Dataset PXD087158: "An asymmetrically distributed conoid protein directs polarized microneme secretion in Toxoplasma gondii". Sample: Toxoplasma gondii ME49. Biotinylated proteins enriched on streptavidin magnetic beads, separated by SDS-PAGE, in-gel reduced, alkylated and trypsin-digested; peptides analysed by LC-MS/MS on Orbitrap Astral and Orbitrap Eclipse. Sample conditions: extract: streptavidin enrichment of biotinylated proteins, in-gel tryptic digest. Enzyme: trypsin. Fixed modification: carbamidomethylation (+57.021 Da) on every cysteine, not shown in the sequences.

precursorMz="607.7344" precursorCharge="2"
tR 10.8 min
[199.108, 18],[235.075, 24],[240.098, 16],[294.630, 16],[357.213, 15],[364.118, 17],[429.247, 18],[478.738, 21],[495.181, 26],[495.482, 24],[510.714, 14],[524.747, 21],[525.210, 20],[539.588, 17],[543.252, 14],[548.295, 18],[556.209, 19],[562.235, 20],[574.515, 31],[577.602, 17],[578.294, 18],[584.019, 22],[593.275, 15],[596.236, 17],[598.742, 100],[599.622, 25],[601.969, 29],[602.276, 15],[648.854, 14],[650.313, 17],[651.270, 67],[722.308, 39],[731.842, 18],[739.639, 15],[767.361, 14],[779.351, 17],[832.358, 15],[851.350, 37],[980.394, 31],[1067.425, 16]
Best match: M(ox)SEEAGVCCR (confidence 99%)
Elemental formula: C44H75N15O19S3 | Theoretical neutral mass: 1213.4526 Da | Intensity explained: 30% | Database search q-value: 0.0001 | Protein match: Mediator complex subunit MED17 (MED17, A0A125YGX7) | Position in protein: 728-737 | Residues whose order the peaks leave open: G6-V7, C8-R10
Interpreted peaks: [(235.075, "b2"), (364.118, "b3"), (495.181, "y3"), (525.210, "y9-18^2"), (651.270, "y5"), (722.308, "y6"), (851.350, "y7"), (980.394, "y8"), (1067.425, "y9")]